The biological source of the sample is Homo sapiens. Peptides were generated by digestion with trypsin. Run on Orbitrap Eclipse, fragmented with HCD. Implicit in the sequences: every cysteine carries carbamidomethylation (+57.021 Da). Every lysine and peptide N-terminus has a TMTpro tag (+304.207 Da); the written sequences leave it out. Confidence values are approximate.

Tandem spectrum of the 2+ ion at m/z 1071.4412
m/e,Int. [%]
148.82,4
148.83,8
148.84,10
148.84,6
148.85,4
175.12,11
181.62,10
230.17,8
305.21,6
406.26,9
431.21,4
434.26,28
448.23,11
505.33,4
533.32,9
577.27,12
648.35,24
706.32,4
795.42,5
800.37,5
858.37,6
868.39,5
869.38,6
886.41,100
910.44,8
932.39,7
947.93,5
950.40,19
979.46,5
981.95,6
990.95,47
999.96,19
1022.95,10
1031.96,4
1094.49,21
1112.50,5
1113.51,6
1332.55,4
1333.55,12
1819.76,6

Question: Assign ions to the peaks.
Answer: y1 = 175.12; tag ion = 305.21; a1 = 406.26; y3-NH3 = 431.21; b1 = 434.26; y3 = 448.23; a2 = 505.33; b2 = 533.32; y4 = 577.27; b3 = 648.35; y5 = 706.32; b4 = 795.42; y7-CH4SO = 886.41; b5 = 910.44; y7-H2O = 932.39; y7 = 950.40; b6-H3PO4 = 979.46; b7-H3PO4 = 1094.49

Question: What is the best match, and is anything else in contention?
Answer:
1) EVDFDS(+79.97)DPM(+15.99)EECLR (confidence 0.99)

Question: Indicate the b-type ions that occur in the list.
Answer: b1, b2, b3, b4 and b5.

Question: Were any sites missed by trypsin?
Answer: No missed sites.